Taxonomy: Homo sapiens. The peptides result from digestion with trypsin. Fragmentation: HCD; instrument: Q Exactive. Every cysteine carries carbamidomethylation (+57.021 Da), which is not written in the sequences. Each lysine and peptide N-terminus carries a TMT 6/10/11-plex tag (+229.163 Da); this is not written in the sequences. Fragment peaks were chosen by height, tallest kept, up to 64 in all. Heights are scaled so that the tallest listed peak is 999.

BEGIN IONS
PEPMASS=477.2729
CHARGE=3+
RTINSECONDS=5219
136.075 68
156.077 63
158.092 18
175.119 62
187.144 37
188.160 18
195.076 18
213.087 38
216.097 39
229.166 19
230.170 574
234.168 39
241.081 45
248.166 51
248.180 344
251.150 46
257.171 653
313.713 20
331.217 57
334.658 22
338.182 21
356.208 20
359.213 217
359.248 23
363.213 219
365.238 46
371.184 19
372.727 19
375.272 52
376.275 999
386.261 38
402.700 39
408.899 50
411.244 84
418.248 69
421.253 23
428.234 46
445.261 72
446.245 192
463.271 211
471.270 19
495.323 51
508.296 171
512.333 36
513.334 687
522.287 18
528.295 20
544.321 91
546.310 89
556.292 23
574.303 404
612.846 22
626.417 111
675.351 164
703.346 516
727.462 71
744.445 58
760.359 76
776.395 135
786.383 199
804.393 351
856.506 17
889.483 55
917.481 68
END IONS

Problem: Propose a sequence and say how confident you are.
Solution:
* ESQETLHK [0.99]

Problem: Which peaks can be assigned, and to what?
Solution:
* 216.097 = SQ internal
* 230.170 = cleaved tag
* 251.150 = LH internal
* 257.171 = y2²⁺
* 313.713 = y3²⁺
* 331.217 = a1
* 359.213 = b1
* 359.248 = y1-NH3
* 376.275 = y1
* 418.248 = a2
* 428.234 = b2-H2O
* 446.245 = b2
* 471.270 = prec-H2O³⁺
* 495.323 = y2-H2O
* 513.334 = y2
* 546.310 = a3
* 556.292 = b3-H2O
* 574.303 = b3
* 626.417 = y3
* 675.351 = a4
* 703.346 = b4
* 727.462 = y4
* 776.395 = a5
* 786.383 = b5-H2O
* 804.393 = b5
* 856.506 = y5
* 889.483 = a6
* 917.481 = b6